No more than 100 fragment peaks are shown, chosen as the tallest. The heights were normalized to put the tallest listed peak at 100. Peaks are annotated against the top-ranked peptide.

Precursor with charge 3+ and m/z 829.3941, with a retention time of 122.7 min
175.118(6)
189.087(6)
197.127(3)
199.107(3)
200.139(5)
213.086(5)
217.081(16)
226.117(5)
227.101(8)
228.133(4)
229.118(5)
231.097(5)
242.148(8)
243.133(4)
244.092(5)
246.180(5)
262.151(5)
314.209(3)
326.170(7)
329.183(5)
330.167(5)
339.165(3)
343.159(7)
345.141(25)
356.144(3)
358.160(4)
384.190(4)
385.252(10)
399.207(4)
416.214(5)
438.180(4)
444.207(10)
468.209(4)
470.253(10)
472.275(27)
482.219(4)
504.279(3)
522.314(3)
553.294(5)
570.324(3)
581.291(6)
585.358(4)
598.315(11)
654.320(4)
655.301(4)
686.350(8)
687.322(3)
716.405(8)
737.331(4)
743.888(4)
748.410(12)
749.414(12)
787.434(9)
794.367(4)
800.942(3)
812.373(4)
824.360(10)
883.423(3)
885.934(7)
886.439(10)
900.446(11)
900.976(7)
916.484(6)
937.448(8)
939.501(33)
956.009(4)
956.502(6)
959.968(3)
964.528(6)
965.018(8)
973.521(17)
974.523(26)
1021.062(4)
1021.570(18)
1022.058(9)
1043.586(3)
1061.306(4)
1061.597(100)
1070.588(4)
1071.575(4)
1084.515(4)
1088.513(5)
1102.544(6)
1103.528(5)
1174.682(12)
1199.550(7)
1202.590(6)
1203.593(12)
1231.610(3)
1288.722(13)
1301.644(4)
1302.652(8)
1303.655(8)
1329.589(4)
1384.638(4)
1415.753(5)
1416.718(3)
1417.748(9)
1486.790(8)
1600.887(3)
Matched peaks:
  246.180 y2 +VK
  472.275 y4 +PE
  585.358 y5 +L
  716.405 y6 +M
  787.434 y7 +A
  916.484 y8 +E
  1102.544 y9 +W
  1231.610 y10 +E
  900.446 b10
  1384.638 b14
  1084.515 y20-H2O(2+)
  213.086 b2-NH3
  654.320 b8-H2O
  655.301 b8-NH3
  883.423 b10-NH3
Proposed sequence: QTAAASAALDPEEEWEAMLPEVK, probability 90%
Mods: none
Molecular formula: C108H168N26O39S
Theoretical neutral mass: 2485.1683 Da
Precursor error: -3.1 ppm
Intensity explained: 13%
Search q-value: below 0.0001
Organism: Cricetulus griseus
Precursor neutral mass: 2485.160 Da
Order not fixed by the main ion series: Q1-D10, P11-E13, P20-E21, V22-K23
Likely co-fragmented peptide: AAVENLPTFLVELSR (2+, m/z 829.96): y1 175.118, b3 242.148, y2 262.151, y4 504.279, b6 598.315, y9 1061.597, y10 1174.682, y11 1288.722

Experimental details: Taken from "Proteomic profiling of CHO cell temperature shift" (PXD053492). Organism: Cricetulus griseus. Sample details: strain: CHO-K1 (monoclonal antibody producing); material: cells; medium: SFM-II; treatment: 37 °C (no shift). The protein sample was treated with trypsin for digestion. The instrument was Orbitrap Eclipse, and the fragmentation method was HCD.